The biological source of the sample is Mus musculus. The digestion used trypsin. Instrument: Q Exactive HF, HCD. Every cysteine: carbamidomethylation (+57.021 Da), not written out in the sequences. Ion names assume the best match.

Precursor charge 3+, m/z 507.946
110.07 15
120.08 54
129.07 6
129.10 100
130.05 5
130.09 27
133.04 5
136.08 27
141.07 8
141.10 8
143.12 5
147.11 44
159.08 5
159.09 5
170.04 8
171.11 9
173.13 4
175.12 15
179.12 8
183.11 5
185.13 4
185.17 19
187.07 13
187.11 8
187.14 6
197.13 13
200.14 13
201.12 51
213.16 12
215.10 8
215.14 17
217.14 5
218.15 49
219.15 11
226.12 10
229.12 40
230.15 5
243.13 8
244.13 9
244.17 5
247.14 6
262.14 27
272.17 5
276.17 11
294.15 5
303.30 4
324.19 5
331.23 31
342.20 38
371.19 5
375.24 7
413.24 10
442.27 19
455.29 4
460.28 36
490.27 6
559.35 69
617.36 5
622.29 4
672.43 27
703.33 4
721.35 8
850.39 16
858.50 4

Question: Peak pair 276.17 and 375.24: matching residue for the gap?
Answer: The gap comes to 99.07. The residue that fits is valine (V), residue mass 99.07.

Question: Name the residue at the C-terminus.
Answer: Lysine, written K.

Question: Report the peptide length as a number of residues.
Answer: Length: 14 residues.

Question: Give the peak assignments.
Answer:
Imm-F	120.08
y1-H2O	129.10
y1-NH3	130.09
y1	147.11
int. GE-CO	159.08
b3-H2O++	179.12
int. LA	185.13
int. IV-CO	185.17
int. GE	187.07
int. VD-CO	187.11
y2-H2O	200.14
y2-NH3	201.12
int. IV	213.16
int. VD	215.10
int. EI-CO	215.14
y2	218.15
int. VE	229.12
int. EI	243.13
b2	276.17
int. EIV-H2O	324.19
y3	331.23
int. EIV	342.20
b3	375.24
int. VELA	413.24
y4-H2O	442.27
int. IVEL	455.29
y4	460.28
b4	490.27
y5	559.35
y6	672.43
b7	721.35
b8	850.39
y8	858.50

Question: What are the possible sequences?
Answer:
1) FKVDSSGEIVELAK: 0.99

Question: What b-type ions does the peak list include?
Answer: b2, b3, b4, b7 and b8.

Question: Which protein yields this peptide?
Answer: MYG1 exonuclease (Myg1, Q9JK81), residues 253 to 266.

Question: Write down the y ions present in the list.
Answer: y1, y2, y3, y4, y5, y6 and y8.